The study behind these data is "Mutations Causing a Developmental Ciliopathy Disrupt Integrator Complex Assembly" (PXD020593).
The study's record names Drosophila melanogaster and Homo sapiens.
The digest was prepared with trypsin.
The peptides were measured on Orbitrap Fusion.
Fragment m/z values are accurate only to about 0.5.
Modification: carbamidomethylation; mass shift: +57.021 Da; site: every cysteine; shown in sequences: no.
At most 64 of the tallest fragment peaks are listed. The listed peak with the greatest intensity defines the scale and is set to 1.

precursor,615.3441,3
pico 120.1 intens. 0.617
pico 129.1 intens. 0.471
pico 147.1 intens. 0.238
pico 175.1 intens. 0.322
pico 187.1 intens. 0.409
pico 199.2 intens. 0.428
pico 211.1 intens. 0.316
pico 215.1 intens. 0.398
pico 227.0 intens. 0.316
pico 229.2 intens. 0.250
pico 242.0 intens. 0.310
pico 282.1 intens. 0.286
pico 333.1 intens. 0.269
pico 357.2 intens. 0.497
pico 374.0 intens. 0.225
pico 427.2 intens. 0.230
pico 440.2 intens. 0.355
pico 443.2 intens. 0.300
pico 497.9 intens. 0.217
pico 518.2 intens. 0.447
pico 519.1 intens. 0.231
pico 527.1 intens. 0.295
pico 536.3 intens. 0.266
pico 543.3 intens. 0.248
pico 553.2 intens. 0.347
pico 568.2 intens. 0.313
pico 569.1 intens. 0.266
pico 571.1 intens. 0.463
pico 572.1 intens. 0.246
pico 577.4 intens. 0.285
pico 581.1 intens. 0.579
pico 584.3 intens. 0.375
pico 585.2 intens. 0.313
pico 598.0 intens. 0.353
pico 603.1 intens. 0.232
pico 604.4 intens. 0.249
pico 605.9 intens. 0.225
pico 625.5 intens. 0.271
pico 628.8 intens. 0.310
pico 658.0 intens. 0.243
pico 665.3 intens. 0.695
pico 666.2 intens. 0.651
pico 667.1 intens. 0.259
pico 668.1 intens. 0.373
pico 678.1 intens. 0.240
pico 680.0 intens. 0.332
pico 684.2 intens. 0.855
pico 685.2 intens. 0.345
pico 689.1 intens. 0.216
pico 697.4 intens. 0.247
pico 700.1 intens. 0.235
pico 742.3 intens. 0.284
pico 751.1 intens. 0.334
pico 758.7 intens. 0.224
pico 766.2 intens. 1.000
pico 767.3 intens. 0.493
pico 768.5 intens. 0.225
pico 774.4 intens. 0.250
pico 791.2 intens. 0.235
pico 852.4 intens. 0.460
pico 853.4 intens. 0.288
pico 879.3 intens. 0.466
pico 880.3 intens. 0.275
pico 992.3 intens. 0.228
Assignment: QLESLLPALITFANEGK
Chance of being right: 0.98
Other possibilities: none
Molecular formula: C84H138N20O26; Calculated monoisotopic mass: 1843.0091 Da; Precursor error: +0.7 ppm; Explained intensity: 38%; Bonds covered: 10 of 16; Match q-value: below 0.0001; Source protein: Serine/threonine-protein kinase ATM (tefu, Q5EAK6); Position in protein: 2352-2368; Order not shown by the fragments: Q1-L2, E3-L5, P7-A8, A13-N14, E15-G16
Peak identities: 147.1: y1; 333.1: y3; 518.2: y5; 665.3: y6; 766.2: y7; 879.3: y8; 440.2: y8^2+; 992.3: y9; 242.0: b2; 571.1: b5; 684.2: b6; 852.4: b8; 427.2: b8^2+; 553.2: b5-18; 120.1: Imm-F; 685.2: b6 iso1; 767.3: y7 iso1; 853.4: b8 iso1; 880.3: y8 iso1